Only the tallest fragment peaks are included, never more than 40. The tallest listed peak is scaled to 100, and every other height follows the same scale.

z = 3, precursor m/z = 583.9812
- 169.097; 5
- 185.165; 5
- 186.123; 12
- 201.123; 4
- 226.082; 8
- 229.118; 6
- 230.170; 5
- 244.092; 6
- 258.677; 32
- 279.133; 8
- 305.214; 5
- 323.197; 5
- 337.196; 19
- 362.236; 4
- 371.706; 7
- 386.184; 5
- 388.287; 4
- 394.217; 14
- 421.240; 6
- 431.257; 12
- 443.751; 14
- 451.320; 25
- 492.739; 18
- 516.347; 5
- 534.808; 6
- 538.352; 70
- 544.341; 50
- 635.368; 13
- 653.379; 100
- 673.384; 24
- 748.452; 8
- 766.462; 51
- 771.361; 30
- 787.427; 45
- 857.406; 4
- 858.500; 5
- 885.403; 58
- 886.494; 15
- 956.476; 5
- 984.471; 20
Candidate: [+304.2071]-GS[+79.9663]LENVLDSK[+304.2071]
Probability: 99%
Competing matches: none
Modified residues: a TMTpro tag on the N-terminus, phosphorylation on S2 and a TMTpro tag on K10; Elemental formula: C60[13C]14H127N14[15N]4O27P; Mass error: +0.6 ppm; Bonds covered: 7 of 9; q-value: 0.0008; Protein: Ubiquitin carboxyl-terminal hydrolase 8 (USP8, P40818); Protein's organism: Homo sapiens; Precursor neutral mass: 1748.922 Da; Residues the ladder does not order: S2-E4
Identified fragments: y1 at 451.320, y2 at 538.352, y3 at 653.379, y4 at 766.462, b1 at 362.236, b4 at 771.361, b5 at 885.403, b6 at 984.471, y3-H2O at 635.368, y4-H2O at 748.452, b2-H3PO4 at 431.257, b3-H3PO4 at 544.341, b4-H3PO4 at 673.384, b5-H3PO4 at 787.427, b6-H3PO4 at 886.494, a5 at 857.406, a6 at 956.476, int. LD-CO at 201.123, int. EN-H2O at 226.082, int. LD at 229.118, int. EN at 244.092, tag ion at 305.214

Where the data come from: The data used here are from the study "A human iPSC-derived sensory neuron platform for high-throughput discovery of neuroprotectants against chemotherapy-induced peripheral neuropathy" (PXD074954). The sample was taken from Homo sapiens. Protein digestion was performed with trypsin. Instrument: Orbitrap Ascend; fragmentation: HCD.